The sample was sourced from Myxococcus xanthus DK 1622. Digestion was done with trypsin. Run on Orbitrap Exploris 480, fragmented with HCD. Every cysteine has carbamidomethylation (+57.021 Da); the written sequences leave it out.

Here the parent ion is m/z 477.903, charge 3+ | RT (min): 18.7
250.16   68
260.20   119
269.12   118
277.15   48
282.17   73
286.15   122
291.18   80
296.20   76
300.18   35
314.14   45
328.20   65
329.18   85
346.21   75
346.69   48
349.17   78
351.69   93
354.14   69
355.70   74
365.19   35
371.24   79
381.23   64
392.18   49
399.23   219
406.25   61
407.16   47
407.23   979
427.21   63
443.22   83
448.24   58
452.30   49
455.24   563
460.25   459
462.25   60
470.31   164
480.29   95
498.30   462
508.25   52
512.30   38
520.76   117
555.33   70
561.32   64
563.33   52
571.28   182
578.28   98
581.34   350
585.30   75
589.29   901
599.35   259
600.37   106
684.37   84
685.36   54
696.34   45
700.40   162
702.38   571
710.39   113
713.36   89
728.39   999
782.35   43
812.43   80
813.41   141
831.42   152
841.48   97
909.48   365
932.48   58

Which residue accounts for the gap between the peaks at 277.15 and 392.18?
The spacing of 115.03 matches aspartate (D), whose residue mass is 115.03.

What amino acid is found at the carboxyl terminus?
K = lysine.

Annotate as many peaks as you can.
349.17: y(3); 448.24: y(4); 585.30: y(5); 713.36: y(6); 812.43: y(7); 909.48: y(8); 455.24: y(8)²⁺; 520.76: y(9)²⁺; 578.28: y(10)²⁺; 277.15: b(2); 392.18: b(3); 696.34: y(6)-NH3

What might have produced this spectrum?
1) YLDMPVQHVSDK - confident
Probably co-isolated: ERLVTELENQAK, charge 3, m/z 477.26; its peaks: 286.15: b(2); 346.21: y(3); 399.23: b(3); 460.25: y(4); 498.30: b(4); 589.29: y(5); 599.35: b(5); 702.38: y(6); 728.39: b(6); 831.42: y(7); 841.48: b(7)